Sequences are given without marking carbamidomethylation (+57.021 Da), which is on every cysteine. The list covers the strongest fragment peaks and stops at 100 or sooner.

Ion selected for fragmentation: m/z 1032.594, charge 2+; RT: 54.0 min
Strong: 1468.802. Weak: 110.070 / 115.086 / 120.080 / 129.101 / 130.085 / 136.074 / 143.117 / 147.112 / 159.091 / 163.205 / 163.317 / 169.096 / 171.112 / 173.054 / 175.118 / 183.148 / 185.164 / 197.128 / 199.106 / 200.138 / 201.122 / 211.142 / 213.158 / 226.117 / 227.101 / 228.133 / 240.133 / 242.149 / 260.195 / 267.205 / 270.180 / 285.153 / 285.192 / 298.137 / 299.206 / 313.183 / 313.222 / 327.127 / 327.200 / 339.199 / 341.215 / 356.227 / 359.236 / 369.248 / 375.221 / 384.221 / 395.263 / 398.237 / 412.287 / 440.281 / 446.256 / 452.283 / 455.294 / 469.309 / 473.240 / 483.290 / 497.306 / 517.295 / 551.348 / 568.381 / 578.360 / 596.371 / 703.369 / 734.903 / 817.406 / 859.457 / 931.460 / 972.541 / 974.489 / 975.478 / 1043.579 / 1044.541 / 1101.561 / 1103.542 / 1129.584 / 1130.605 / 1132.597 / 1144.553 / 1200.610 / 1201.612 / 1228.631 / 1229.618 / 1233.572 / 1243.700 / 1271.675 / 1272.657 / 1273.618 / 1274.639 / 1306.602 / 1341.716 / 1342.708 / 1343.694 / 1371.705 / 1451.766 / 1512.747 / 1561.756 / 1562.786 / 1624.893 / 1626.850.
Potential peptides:
- IVAGVGVPQISAISNVAEALR	confident
Modifications: none; Chemical formula: C91H158N26O28; Share of listed intensity explained: 46%; Precursor neutral mass: 2063.173 Da; Residues the ladder does not order: I1-V2, A3-G4, P8-Q9, S14-E18, A19-L20
Ions assigned:
m/z 1468.802: y14
m/z 497.306: b6
m/z 1130.605: y11
m/z 1624.893: y16
m/z 341.215: b4
m/z 469.309: a6
m/z 859.457: y8
m/z 1243.700: y12
m/z 285.153: NVA internal
m/z 175.118: y1
m/z 228.133: VAG internal
m/z 596.371: b7
m/z 734.903: y14²⁺
m/z 568.381: a7
m/z 339.199: PQI internal
m/z 185.164: a2
m/z 213.158: b2
m/z 1043.579: y10
m/z 972.541: y9
m/z 578.360: b7-H2O
m/z 327.200: VAGV internal
m/z 1451.766: y14-NH3
m/z 440.281: b5
m/z 412.287: a5
m/z 359.236: y3
m/z 313.222: a4
m/z 313.183: GVGV internal

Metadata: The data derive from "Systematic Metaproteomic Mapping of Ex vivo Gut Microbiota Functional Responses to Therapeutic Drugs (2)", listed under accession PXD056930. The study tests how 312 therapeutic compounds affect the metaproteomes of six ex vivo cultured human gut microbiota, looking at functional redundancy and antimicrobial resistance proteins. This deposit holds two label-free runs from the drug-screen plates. Sample details: organism: human gut metagenome; material: feces (ex vivo cultured gut microbiota). The sample was digested using trypsin. The measurements used Orbitrap Exploris 480 as the mass spectrometer and HCD for fragmentation.